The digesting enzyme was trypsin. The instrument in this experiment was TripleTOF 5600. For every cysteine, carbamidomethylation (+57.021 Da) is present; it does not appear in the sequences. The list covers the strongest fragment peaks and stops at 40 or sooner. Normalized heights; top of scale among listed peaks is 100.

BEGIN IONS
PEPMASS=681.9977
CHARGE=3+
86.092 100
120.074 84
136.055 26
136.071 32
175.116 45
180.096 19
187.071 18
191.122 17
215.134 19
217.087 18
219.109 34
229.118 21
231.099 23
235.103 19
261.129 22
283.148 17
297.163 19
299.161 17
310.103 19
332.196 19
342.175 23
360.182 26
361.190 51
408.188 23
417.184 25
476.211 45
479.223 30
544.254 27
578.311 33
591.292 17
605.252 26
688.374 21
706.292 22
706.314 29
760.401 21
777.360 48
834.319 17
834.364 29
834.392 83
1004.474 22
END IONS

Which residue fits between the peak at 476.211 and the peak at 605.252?
Subtraction gives 129.041, which matches the residue mass of glutamate (E) (129.043).

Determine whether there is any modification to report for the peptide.
Yes. What should be reported: oxidation on M4.

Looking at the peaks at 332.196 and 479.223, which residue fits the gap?
Between the peaks lies a gap of 147.027, matching methionine (M) with oxidation, for which the residue mass is 147.035.

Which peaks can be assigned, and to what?
y1 175.116; y3 361.190; y4 476.211; y5 605.252; y6 706.292; y8 834.364; y10 1004.474; b2 219.109; b3 332.196; b4 479.223; b5 578.311

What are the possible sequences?
AFIM[Oxidation]VLDSFGIGATEDADR
P(correct): 99%

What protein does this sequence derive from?
Phosphopentomutase (deoB, A0A927E247), residues 4 to 22 (other genes whose proteins hold it: 1).

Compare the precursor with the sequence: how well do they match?
The deviation from the calculated m/z of 681.9946 is +4.6 ppm.

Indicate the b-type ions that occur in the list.
b2, b3, b4 and b5.